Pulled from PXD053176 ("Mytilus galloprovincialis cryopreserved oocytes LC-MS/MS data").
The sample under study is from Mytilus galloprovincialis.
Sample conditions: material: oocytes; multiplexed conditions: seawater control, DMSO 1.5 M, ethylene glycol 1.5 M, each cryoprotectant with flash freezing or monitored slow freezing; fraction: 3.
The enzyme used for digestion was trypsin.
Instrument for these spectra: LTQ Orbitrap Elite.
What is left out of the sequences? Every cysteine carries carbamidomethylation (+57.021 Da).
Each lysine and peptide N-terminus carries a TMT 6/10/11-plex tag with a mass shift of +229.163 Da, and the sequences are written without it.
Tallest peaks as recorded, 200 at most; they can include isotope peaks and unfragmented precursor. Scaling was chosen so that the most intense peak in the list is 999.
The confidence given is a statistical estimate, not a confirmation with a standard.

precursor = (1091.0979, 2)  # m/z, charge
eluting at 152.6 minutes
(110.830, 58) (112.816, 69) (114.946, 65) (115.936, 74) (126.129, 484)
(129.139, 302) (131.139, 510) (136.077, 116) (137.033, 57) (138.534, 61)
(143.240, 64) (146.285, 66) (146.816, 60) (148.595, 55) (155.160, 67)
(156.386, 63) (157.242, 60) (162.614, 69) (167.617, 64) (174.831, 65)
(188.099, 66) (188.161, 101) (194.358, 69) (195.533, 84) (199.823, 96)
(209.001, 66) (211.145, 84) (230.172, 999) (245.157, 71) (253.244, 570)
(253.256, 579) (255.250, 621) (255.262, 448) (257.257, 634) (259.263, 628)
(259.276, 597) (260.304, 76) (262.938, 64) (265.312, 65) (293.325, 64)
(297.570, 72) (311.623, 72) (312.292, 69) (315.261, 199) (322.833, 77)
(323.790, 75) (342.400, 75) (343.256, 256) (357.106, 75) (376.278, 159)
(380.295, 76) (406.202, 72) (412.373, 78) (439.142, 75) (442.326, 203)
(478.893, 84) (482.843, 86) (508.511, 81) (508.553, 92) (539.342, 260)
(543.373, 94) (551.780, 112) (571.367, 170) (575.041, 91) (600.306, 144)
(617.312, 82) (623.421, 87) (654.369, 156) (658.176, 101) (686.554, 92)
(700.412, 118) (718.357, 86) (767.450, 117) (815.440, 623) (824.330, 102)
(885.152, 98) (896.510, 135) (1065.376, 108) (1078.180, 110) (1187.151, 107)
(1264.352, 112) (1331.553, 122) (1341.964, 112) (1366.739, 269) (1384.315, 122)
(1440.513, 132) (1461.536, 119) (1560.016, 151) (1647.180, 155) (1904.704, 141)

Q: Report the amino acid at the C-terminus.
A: K (lysine).

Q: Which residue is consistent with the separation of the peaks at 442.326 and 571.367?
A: The distance between the peaks is 129.041, which fits the residue mass of glutamate (E), 129.043.

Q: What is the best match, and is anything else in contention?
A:
  LVEEDPPLYEIDYK (0.90)

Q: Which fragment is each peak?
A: 376.28 -> y1, 539.34 -> y2, 654.37 -> y3, 767.45 -> y4, 343.26 -> b1, 442.33 -> b2, 571.37 -> b3, 700.41 -> b4, 815.44 -> b5, 315.26 -> a1, 543.37 -> a3, 406.20 -> internal-LYE, 600.31 -> internal-PPLYE, 136.08 -> imm Y, 230.17 -> whole tag, 126.13 -> reporter, 129.14 -> reporter, 131.14 -> reporter

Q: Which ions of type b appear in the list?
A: b1, b2, b3, b4 and b5.